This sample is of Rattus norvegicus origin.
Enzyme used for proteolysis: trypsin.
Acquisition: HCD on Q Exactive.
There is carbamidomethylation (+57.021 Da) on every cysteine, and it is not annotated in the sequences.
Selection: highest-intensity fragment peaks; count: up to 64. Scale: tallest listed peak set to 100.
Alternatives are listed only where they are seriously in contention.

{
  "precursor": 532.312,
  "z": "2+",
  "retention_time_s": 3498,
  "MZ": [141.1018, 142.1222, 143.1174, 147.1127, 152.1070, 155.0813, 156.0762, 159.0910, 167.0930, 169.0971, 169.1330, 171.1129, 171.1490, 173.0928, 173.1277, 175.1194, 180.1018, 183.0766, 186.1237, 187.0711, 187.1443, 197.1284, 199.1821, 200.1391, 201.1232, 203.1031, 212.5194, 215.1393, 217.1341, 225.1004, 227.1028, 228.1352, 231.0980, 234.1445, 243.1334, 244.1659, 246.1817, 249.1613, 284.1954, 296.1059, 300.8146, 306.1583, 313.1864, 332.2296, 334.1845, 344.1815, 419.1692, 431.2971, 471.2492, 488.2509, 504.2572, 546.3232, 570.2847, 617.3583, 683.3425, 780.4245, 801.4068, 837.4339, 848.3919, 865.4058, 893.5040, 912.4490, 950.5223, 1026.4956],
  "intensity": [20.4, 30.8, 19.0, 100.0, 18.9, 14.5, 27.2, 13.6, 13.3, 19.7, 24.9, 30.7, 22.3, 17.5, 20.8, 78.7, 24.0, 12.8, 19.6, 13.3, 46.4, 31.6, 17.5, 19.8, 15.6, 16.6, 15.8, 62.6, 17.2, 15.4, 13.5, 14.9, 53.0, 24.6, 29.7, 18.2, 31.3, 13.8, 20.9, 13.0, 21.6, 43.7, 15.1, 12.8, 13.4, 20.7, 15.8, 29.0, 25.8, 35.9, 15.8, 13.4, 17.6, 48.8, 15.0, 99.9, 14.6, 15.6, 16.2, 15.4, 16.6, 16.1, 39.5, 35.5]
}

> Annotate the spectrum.
y1 147.1127
y3 332.2296
y4 431.2971
y5 546.3232
y6 617.3583
y7 780.4245
y8 893.5040
y9 950.5223
b2 171.1129
b3 284.1954
a2 143.1174

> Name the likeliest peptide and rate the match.
LGIYADVGKK
Chance of being right: 99%

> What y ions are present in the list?
y1, y3, y4, y5, y6, y7, y8 and y9.

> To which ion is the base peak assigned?
Identity of m/z 147.1127: y1 - the last residue (K), charge 1+.

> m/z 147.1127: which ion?
The ion y1 accounts for m/z 147.1127: the last residue (K), charge 1+.